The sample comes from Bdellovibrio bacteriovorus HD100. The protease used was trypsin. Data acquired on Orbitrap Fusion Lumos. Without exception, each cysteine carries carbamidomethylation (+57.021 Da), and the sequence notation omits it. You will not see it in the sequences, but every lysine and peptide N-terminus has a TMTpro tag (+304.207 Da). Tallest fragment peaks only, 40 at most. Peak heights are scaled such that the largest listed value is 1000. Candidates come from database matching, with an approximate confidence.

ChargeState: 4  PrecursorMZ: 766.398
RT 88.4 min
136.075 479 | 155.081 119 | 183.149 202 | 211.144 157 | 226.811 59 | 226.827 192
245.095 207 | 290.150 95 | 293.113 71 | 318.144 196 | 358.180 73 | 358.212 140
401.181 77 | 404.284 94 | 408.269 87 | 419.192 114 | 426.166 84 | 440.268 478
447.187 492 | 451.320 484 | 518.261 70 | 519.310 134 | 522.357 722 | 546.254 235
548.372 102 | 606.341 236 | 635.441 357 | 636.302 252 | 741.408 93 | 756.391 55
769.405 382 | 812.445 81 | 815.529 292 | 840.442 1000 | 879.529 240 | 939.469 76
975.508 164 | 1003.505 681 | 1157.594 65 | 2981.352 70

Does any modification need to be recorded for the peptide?
Yes, it has oxidation on M18.

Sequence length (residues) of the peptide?
It has 21 residues.

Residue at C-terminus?
Residue: lysine (K).

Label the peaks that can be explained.
y1 451.32 | y2 522.36 | y3 635.44 | y5 879.53 | y5 2+ 440.27 | b1 404.28 | b2 519.31 | b3 606.34 | b4 769.41 | b5 840.44 | b6 1003.51 | y5-CH4SO 815.53 | y5-CH4SO 2+ 408.27 | a4 741.41 | a5 812.45 | a6 975.51 | int(PG) 155.08 | int(PI-CO) 183.15 | int(PI) 211.14 | int(PM[Oxidation]) 245.10 | int(YE) 293.11 | int(YPG) 318.14 | int(PM[Oxidation]I) 358.18 | int(PIF) 358.21 | int(FYD) 426.17 | int(PGYE) 447.19 | int(PGYEV) 546.25 | int(PIFYD) 636.30 | immonium Y 136.08

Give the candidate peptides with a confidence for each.
VDSYAYPGYEVPIFYDPM[Oxidation]IAK
ID confidence: confident
Alternatives: nothing close

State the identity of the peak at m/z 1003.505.
The ion b6 accounts for m/z 1003.505: the first 6 residues (VDSYAY), charge 1+.

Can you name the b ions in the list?
b1, b2, b3, b4, b5 and b6.